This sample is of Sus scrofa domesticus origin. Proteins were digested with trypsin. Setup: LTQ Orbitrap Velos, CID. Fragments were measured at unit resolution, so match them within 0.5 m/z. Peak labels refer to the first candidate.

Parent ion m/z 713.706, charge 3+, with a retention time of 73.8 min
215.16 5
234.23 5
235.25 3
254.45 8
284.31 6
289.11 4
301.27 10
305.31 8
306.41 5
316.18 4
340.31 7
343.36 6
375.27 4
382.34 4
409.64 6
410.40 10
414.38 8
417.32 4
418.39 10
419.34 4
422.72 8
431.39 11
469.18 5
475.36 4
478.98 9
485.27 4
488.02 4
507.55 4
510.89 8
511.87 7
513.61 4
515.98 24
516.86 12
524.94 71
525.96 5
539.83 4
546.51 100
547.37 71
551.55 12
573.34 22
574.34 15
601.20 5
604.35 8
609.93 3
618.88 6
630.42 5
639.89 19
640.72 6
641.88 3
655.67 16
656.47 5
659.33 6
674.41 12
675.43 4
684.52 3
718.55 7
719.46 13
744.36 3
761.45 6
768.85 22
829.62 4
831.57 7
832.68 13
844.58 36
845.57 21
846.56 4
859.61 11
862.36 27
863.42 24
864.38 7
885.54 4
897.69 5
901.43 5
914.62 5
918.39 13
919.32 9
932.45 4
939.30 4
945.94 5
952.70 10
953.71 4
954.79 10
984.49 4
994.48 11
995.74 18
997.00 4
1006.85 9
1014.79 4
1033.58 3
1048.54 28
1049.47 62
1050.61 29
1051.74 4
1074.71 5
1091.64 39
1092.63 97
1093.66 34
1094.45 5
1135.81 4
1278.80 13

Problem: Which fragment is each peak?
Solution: 234.23 = y_2 +SK, 305.31 = y_3 +A, 418.39 = y_4 +I, 604.35 = y_5 +W, 718.55 = y_6 +N, 831.57 = y_7 +L, 994.48 = y_8 +Y, 1091.64 = y_9 +P, 546.51 = y_9^2, 410.40 = b_4, 674.41 = b_6 +YT, 761.45 = b_7 +S, 862.36 = b_8 +T, 1048.54 = b_9 +W, 524.94 = b_9^2, 768.85 = b_13^2, 918.39 = b_15^2 +WI, 997.00 = b_17^2 +AS, 744.36 = b_7-17, 844.58 = b_8-18, 515.98 = b_9-18^2, 573.34 = b_5 or b_10^2, 419.34 = y_4+i, 675.43 = b_6+i, 845.57 = b_8-18+i

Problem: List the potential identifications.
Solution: RPGVYTSTWPYLNWIASK
Est. probability: 0.99

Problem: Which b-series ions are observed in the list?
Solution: b4, b6, b7, b8, b9, b13, b15 and b17.